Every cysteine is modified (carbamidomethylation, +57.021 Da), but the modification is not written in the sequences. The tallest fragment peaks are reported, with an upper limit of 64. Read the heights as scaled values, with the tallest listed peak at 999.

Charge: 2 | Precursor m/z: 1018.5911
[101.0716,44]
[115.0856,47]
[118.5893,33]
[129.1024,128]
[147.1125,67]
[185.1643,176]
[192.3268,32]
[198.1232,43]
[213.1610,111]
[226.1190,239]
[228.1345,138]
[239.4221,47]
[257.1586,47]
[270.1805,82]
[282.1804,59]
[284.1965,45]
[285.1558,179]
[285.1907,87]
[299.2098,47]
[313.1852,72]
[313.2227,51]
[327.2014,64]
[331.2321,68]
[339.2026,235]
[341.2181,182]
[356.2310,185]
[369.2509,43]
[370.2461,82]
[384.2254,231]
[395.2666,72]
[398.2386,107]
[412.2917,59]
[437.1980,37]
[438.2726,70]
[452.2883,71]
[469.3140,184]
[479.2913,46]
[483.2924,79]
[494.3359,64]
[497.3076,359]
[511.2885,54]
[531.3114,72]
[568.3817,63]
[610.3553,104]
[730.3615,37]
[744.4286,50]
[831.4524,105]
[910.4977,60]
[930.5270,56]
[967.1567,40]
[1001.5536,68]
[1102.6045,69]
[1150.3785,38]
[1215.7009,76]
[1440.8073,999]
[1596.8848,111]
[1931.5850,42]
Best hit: IVAGVGVPQITAVSNVAEALK (confidence 99%)
PTMs: none
Mass error: -0.0 ppm
Backbone bonds with an ion: 15 of 20
From protein: Inosine-5'-monophosphate dehydrogenase (guaB, Q0KA41)
Position in protein: 307-327
Organism: Cupriavidus necator
Residues the ladder does not order: I1-V2, P8-Q9, N15-V16, A17-E18, A19-L20
Identified fragments:
y1: 147.1125
y3: 331.2321
y5: 531.3114
y7: 744.4286
y8: 831.4524
y9: 930.5270
y10: 1001.5536
y11: 1102.6045
y12: 1215.7009
y14: 1440.8073
y16: 1596.8848
b2: 213.1610
b3: 284.1965
b4: 341.2181
b6: 497.3076
y1-H2O: 129.1024
y3-H2O: 313.2227
b6-H2O: 479.2913
a2: 185.1643
a6: 469.3140
int(PQ-CO): 198.1232
int(PQ): 226.1190
int(VAG): 228.1345
int(NVA): 285.1558
int(GVGV): 313.1852
int(VAGV): 327.2014
int(PQI): 339.2026
int(VPQI): 438.2726
int(PQITA): 511.2885
int(PQITAV): 610.3553
immonium Q: 101.0716

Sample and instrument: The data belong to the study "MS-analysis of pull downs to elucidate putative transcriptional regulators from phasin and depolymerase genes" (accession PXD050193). The biological material was derived from Cupriavidus necator H16. Biotinylated promoter DNA on streptavidin magnetic beads pulled down proteins from French-press lysates. Eluates were separated by SDS-PAGE, then in-gel reduced, alkylated and trypsin-digested, and desalted on C18 StageTips. Analysis used a 50 cm C18 nanoLC column on a Q Exactive HF, DDA top10 HCD. Recorded for this sample: strain: Re2058/pCB113 (derived from H16); material: promoter pull-down eluate from crude protein extract; medium: mineral salts medium with canola oil and urea; treatment: promoter DNA pull-down. Digestion: trypsin. The instrument in this experiment was Q Exactive HF. Processing: isotope clusters collapsed and converted to charge 1; other peaks left as measured.